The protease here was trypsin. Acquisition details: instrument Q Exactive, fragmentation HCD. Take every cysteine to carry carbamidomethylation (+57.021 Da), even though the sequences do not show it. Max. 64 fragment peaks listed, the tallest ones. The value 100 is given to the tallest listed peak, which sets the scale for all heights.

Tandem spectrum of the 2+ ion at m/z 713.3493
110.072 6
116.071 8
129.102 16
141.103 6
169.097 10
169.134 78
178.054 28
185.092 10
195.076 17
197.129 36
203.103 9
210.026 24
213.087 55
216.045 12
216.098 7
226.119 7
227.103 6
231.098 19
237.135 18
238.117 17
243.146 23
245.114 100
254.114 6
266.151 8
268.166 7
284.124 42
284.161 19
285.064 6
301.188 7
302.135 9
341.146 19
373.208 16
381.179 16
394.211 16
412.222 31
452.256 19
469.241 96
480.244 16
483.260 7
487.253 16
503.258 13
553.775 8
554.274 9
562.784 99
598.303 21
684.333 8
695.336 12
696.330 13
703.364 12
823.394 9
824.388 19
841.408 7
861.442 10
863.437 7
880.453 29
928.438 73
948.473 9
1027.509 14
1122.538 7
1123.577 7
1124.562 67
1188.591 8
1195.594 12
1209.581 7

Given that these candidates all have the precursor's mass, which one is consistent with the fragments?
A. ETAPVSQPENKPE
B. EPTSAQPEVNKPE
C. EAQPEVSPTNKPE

Select A (ETAPVSQPENKPE). Series b and y, matched ions: 12 for A, 4 for B and 3 for C.

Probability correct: 99%
Peak labels: 141.103 = internal AP-CO; 169.097 = internal AP; 169.134 = internal PV-CO; 197.129 = internal PV; 203.103 = a2; 213.087 = b2-H2O; 216.098 = internal SQ; 226.119 = internal QP; 227.103 = y2-H2O; 231.098 = b2; 243.146 = internal NK; 245.114 = y2; 266.151 = internal PVS-H2O; 268.166 = internal APV; 284.124 = b3-H2O; 284.161 = internal PVS; 302.135 = b3; 341.146 = internal PEN; 373.208 = y3; 381.179 = b4-H2O; 412.222 = internal PVSQ; 469.241 = y4-H2O; 480.244 = b5-H2O; 487.253 = y4; 553.775 = y10-H2O++; 554.274 = y10-NH3++; 562.784 = y10++; 598.303 = y11++; 695.336 = b7-H2O; 823.394 = y7-H2O; 824.388 = y7-NH3; 841.408 = y7; 928.438 = y8; 1027.509 = y9; 1124.562 = y10; 1195.594 = y11